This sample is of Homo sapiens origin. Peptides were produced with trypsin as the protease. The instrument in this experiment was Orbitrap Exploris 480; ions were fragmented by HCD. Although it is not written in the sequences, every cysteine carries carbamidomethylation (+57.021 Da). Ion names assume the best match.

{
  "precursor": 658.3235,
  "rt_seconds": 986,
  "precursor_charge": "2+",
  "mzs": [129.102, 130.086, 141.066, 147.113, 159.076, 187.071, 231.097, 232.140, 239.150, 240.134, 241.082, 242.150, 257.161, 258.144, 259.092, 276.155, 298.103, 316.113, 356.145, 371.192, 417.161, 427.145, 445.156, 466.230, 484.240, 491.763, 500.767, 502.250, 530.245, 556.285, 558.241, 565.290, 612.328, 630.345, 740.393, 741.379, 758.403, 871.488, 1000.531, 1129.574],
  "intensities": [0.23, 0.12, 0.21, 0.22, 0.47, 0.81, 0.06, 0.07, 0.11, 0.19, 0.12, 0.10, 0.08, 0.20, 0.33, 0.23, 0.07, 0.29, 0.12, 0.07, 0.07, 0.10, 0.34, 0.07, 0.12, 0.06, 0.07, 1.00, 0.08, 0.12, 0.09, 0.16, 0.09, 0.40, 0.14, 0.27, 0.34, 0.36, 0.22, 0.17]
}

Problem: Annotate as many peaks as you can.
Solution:
147.113 y1
276.155 y2
502.250 y4
630.345 y5
758.403 y6
871.488 y7
1000.531 y8
500.767 y8^2
1129.574 y9
565.290 y9^2
187.071 b2
316.113 b3
445.156 b4
558.241 b5
129.102 y1-18
130.086 y1-17
258.144 y2-18
484.240 y4-18
740.393 y6-18
741.379 y6-17
371.192 y6-17^2
491.763 y8-18^2
556.285 y9-18^2
298.103 b3-18
427.145 b4-18
159.076 a2
417.161 a4
530.245 a5
231.097 internal-EE-28
241.082 internal-EE-18
242.150 internal-IQ
257.161 internal-QK
259.092 internal-EE
356.145 internal-PEE

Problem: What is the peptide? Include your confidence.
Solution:
- GEEEIQKPEEK	confident, 99%

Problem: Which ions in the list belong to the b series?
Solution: b2, b3, b4 and b5.

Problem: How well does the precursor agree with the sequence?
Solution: The mass error is +1.6 ppm, as the calculated m/z is 658.3224.

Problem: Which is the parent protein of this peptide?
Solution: Splicing factor 3A subunit 1 (SF3A1, Q15459), residues 489 to 499.

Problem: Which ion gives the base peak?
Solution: Peak at m/z 502.250, assigned y4: the last 4 residues (PEEK), charge 1+.